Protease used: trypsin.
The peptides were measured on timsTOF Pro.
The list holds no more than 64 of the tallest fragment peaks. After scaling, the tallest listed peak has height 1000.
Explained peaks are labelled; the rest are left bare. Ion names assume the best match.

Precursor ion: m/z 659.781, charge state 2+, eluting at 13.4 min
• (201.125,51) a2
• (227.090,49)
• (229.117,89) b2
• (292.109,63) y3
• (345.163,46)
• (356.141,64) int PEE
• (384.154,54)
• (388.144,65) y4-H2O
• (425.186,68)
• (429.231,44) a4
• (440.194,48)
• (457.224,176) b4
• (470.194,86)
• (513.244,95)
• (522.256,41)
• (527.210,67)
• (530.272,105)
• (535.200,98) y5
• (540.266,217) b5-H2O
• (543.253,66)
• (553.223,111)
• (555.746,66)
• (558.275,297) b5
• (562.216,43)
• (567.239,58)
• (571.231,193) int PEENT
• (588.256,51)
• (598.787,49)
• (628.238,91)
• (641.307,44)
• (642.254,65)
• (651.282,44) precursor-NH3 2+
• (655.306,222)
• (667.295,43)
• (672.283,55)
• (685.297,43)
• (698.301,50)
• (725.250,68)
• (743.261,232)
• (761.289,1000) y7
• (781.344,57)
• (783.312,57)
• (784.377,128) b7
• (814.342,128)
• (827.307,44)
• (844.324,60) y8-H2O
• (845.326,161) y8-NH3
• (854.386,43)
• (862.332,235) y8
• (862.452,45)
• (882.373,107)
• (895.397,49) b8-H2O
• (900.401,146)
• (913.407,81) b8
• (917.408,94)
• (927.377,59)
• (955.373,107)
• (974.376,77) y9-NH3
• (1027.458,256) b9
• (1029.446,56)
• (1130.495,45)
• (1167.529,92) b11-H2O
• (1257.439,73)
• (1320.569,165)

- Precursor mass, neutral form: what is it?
  1317.547 Da, where the mass equals 2 times (m/z − 1.00728).

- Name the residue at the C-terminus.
  It is aspartate (D).

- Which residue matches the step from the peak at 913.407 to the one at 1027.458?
  Gap: 114.051 | Match: asparagine (N) | Residue mass: 114.043

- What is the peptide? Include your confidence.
  VEVETPEENTGD (confident)